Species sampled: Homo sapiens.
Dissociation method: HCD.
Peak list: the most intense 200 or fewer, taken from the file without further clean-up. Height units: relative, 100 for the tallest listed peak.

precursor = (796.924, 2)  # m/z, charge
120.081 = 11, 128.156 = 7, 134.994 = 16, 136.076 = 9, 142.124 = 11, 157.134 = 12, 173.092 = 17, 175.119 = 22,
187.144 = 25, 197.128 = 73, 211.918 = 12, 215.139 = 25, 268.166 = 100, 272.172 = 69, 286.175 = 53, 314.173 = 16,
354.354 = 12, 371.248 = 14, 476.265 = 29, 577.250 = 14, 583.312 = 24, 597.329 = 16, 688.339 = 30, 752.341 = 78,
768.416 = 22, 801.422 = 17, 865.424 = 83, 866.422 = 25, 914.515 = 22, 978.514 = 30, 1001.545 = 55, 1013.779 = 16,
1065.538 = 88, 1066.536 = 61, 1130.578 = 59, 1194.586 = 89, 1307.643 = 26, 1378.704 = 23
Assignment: LTALESLIEM[+15.9949]GFPR
Confidence: high, 99%
Modified residues: oxidation on M10 | Theoretical neutral mass: 1591.8280 Da | Explained intensity: 85% | Cleavages seen: 10 of 13 | Protein match: UBX domain-containing protein 1 (UBXN1, Q04323) | Protein positions: 4-17 | Measured neutral mass: 1591.833 Da | Residues the ladder does not order: L1-T2, E9-M10, G11-F12
Fragment annotation: [(175.119, "y1"), (272.172, "y2"), (476.265, "y4"), (752.341, "y6"), (865.424, "y7"), (978.514, "y8"), (1065.538, "y9"), (1194.586, "y10"), (1378.704, "y12"), (215.139, "b2"), (286.175, "b3"), (688.339, "y6-CH4SO"), (801.422, "y7-CH4SO"), (914.515, "y8-CH4SO"), (1001.545, "y9-CH4SO"), (1130.578, "y10-CH4SO"), (197.128, "b2-H2O"), (268.166, "b3-H2O"), (597.329, "b6-H2O"), (187.144, "a2"), (173.092, "int(TA)"), (314.173, "int(ALE)"), (120.081, "immonium F"), (866.422, "y7 13C"), (1066.536, "y9 13C")]